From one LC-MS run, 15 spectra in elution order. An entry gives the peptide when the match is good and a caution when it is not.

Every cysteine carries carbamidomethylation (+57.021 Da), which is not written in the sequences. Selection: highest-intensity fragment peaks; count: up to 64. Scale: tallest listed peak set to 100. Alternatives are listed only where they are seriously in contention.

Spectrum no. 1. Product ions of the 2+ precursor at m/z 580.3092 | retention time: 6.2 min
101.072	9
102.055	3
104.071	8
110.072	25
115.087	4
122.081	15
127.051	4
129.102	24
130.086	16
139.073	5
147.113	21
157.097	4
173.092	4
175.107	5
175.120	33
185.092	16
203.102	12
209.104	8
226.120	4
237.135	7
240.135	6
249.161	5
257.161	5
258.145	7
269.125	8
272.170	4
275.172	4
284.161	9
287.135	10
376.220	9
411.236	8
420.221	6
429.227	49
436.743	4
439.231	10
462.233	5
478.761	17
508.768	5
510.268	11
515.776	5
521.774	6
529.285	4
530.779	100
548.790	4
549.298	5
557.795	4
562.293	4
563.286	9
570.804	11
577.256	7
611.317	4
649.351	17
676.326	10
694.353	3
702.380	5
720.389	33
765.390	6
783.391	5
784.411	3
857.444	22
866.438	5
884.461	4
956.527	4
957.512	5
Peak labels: -
Suggested sequence: no peptide assigned

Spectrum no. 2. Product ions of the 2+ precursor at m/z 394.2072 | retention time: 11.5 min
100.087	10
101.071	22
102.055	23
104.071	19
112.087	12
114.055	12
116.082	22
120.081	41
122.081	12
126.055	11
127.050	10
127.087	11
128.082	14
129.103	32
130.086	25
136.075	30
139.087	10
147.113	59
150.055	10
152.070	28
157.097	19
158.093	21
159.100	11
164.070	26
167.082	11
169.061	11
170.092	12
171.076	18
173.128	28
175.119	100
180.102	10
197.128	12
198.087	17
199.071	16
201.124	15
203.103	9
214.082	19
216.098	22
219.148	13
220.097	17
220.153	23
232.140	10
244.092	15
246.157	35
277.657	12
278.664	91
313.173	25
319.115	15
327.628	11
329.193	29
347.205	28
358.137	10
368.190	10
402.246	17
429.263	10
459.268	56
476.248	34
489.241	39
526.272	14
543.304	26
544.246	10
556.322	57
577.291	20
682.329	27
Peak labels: 175.119: y1 +R; 402.246: y3 +LN; 459.268: y4 +G; 556.322: y5 +P; 278.664: y5^2; 158.093: y1-17; 313.173: y6-18^2; 127.050: b2-18; 214.082: b3-18; 112.087: Imm-R-17
Suggested sequence: GSSPGLNR, 75%

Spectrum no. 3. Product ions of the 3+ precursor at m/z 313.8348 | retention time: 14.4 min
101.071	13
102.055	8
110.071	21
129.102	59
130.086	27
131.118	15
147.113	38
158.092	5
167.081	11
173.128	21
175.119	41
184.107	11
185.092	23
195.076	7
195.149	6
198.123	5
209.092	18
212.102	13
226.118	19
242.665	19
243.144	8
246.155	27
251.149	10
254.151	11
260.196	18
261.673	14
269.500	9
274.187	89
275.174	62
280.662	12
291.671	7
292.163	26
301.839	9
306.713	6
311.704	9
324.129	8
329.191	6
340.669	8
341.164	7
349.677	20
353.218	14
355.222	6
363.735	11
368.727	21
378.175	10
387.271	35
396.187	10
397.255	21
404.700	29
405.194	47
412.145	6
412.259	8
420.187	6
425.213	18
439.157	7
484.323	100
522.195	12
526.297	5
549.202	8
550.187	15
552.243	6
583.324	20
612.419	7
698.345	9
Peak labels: 175.119: y1 +R; 387.271: y3 +VL; 484.323: y4 +P; 242.665: y4^2; 158.092: y1-17; 291.671: y5-17^2; 195.076: b2-18; 185.092: a2; 101.071: Imm-Q
Suggested sequence: (pyro)-QTQDPVLR, 40%; else HLDGEIQK, 25%

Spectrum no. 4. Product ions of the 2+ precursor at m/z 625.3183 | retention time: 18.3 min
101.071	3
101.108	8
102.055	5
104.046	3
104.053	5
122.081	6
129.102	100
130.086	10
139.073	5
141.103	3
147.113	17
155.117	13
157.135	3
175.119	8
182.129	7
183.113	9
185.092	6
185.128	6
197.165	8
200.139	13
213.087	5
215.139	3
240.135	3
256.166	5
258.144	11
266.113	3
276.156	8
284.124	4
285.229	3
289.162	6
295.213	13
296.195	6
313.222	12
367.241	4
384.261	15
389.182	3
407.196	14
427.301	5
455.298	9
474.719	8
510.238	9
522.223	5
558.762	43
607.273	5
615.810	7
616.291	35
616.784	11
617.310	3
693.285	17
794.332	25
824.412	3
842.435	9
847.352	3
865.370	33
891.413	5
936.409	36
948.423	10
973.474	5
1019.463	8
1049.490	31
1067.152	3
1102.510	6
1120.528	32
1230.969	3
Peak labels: -
Suggested sequence: no confident match

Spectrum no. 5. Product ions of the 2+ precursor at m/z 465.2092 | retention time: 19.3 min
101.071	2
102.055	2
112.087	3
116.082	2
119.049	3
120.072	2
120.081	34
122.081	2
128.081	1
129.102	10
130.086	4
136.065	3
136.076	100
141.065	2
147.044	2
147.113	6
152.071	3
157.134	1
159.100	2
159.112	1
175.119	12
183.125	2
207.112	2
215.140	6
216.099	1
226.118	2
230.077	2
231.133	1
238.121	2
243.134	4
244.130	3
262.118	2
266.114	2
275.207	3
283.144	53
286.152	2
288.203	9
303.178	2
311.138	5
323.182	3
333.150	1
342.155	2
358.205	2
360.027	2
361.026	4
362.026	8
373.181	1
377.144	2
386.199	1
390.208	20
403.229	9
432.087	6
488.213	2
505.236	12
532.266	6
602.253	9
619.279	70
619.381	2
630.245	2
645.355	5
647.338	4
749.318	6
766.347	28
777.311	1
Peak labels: -
Suggested sequence: no reliable match

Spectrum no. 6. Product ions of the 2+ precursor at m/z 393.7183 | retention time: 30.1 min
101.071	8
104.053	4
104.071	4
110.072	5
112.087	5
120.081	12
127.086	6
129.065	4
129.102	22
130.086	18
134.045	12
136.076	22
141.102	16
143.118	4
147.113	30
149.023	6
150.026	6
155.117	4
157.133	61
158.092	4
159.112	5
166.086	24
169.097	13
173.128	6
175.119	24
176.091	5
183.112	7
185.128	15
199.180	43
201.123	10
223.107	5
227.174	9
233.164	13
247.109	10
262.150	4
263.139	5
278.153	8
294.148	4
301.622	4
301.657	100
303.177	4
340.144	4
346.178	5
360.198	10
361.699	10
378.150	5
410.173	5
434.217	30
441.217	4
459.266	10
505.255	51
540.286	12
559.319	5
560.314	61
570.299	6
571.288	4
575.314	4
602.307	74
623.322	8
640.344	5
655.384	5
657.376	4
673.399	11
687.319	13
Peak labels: -
Suggested sequence: no reliable match

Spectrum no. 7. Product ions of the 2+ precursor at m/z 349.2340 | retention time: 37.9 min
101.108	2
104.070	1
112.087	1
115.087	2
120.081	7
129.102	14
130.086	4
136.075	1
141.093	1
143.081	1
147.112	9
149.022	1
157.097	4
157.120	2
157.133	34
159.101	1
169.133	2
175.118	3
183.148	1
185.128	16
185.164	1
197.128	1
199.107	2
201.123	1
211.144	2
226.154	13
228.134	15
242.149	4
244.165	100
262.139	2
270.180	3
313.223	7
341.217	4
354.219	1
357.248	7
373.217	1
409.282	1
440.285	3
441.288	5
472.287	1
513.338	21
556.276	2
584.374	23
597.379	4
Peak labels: 147.112: y1 +K; 244.165: y2 +P; 357.248: y3 +L; 584.374: y6 +VGA; 270.180: b3 +LVG; 341.217: b4 +A; 129.102: y1-18; 130.086: y1-17; 226.154: y2-18; 185.164: a2; 313.223: a4; 157.097: VG internal; 157.133: AL-28 internal; 183.148: LP-28 internal; 185.128: AL internal; 211.144: LP internal; 228.134: VGA internal; 242.149: GAL internal; 101.108: Imm-K
Suggested sequence: LVGALPK, 80%

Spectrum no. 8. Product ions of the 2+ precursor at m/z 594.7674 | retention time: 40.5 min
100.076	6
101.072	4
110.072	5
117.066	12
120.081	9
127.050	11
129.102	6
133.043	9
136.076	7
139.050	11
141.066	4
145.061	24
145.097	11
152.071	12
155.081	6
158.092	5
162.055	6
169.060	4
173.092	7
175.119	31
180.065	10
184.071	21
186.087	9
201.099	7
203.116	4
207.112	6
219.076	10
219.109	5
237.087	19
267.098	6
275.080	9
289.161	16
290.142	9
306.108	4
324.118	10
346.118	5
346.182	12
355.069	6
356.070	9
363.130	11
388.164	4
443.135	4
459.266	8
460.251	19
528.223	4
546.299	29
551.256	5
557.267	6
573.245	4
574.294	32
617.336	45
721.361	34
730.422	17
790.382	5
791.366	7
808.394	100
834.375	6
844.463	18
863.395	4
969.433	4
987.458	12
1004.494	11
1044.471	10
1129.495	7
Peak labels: -
Suggested sequence: none found
A peptide near this m/z would explain some peaks: ANCNLASLGNR (2+), giving 175.119: y1; 186.087: b2; 289.161: y2; 346.118: b3; 346.182: y3; 459.266: y4; 546.299: y5; 573.245: b5; 617.336: y6; 730.422: y7; 844.463: y8; 1004.494: y9

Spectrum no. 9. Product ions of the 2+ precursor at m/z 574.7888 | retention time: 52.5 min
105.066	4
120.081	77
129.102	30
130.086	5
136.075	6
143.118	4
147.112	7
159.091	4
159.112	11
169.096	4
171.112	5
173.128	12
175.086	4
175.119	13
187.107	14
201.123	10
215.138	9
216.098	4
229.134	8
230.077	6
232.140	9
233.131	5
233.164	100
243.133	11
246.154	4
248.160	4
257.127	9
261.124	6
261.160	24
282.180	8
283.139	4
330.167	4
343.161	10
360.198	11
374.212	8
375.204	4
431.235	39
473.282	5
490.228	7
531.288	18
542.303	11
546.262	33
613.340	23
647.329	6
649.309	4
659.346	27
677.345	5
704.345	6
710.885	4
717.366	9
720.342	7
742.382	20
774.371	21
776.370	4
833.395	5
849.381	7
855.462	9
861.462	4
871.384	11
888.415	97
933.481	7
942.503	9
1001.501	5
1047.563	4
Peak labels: 147.112: y1 +K; 659.346: y5; 888.415: y7 +DN; 1001.501: y8 +I; 261.160: b2 +FI; 490.228: b4 +DN; 129.102: y1-18; 130.086: y1-17; 871.384: y7-17; 233.164: a2; 230.077: DN internal; 343.161: IDN internal; 120.081: Imm-F
Suggested sequence: FIDNFHLDK, 45%; else FINDFHLDK, 10%

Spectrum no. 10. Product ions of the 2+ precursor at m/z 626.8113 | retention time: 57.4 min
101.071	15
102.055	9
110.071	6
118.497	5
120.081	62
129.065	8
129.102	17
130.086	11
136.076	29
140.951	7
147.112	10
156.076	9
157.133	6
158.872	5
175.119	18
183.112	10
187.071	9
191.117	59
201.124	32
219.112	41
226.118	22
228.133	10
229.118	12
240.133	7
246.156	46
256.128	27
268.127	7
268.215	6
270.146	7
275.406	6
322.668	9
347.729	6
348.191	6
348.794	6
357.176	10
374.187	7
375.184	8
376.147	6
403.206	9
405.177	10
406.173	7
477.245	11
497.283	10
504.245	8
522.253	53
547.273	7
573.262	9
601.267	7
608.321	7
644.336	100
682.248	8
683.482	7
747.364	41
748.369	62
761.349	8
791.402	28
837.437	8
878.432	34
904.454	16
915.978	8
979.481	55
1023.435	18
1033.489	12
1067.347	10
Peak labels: 175.119: y1 +R; 246.156: y2 +A; 547.273: y5 +SVD; 644.336: y6 +P; 322.668: y6^2; 791.402: y7 +F; 878.432: y8 +S; 979.481: y9 +T; 375.184: b4; 256.128: b3-18; 357.176: b4-18; 120.081: Imm-F
Suggested sequence: SSVTSFPSVDAR, 98%

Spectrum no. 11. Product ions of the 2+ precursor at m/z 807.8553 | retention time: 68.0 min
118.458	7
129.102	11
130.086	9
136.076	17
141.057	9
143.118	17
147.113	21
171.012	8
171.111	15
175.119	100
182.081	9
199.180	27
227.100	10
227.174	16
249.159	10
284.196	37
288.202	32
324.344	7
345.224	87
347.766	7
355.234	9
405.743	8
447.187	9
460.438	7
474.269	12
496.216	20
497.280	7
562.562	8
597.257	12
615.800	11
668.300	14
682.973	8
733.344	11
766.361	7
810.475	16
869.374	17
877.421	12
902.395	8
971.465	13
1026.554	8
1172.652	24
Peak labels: -
Suggested sequence: not identified

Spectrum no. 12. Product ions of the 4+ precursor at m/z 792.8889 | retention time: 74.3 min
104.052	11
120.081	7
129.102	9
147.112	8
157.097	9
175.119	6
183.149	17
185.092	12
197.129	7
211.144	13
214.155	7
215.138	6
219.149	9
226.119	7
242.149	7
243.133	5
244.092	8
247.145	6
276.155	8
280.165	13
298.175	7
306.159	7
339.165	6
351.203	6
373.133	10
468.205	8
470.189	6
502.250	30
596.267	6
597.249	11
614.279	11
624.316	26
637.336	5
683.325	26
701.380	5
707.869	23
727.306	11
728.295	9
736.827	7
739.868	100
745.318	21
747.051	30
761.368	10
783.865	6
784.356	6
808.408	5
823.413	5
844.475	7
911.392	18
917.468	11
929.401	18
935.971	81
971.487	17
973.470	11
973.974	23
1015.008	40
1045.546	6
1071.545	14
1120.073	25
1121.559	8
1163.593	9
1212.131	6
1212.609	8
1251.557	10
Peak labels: -
Suggested sequence: unassigned

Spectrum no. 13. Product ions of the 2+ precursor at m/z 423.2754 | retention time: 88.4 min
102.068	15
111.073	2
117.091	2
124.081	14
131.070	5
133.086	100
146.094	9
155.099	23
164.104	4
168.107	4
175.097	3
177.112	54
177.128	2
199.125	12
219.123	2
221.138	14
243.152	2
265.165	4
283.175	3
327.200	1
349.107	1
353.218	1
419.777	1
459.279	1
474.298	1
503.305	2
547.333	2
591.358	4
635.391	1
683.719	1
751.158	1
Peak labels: -
Suggested sequence: unidentified

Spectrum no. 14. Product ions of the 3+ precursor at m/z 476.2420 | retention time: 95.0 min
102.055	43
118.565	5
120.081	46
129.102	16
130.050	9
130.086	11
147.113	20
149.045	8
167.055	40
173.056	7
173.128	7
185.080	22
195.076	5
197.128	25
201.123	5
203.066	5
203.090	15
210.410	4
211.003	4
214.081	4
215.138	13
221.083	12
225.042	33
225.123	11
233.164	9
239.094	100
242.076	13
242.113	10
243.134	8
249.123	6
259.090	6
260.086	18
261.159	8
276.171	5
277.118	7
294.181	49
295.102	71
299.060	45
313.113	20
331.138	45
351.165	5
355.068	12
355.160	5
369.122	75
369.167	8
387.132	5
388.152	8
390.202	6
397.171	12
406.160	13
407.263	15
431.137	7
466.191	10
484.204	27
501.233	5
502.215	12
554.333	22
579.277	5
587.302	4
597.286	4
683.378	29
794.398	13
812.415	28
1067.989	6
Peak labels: -
Suggested sequence: unassigned

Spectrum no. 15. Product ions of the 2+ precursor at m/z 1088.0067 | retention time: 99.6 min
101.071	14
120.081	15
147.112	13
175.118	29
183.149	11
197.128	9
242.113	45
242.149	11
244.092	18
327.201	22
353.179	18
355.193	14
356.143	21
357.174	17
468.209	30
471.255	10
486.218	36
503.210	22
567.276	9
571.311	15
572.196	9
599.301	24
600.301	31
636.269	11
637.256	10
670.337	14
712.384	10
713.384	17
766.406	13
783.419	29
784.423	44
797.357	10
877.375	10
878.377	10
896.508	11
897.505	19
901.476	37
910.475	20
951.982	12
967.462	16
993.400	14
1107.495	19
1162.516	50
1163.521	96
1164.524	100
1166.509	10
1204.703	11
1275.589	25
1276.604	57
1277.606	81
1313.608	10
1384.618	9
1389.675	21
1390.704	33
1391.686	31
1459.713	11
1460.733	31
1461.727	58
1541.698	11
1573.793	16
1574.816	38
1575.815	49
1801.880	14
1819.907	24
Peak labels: -
Suggested sequence: unassigned

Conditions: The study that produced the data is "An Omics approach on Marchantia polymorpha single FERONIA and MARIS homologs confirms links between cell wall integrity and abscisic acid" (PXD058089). Species sampled: Marchantia polymorpha. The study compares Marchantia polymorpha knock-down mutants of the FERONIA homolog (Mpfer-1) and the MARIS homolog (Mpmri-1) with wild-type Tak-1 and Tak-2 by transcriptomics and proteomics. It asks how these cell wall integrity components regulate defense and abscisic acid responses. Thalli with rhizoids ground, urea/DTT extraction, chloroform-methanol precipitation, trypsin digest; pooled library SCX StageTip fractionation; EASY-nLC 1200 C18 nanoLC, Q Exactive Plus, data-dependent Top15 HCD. Sample details: run type: fraction series; material: thallus with rhizoids; pooled conditions: Tak-1, Tak-2, Mpfer-1, Mpmri-1; extract: strong cation exchange fractionation; fraction: SCX fraction 6. Digested with trypsin. Tandem mass spectra were obtained on Q Exactive Plus by means of HCD fragmentation.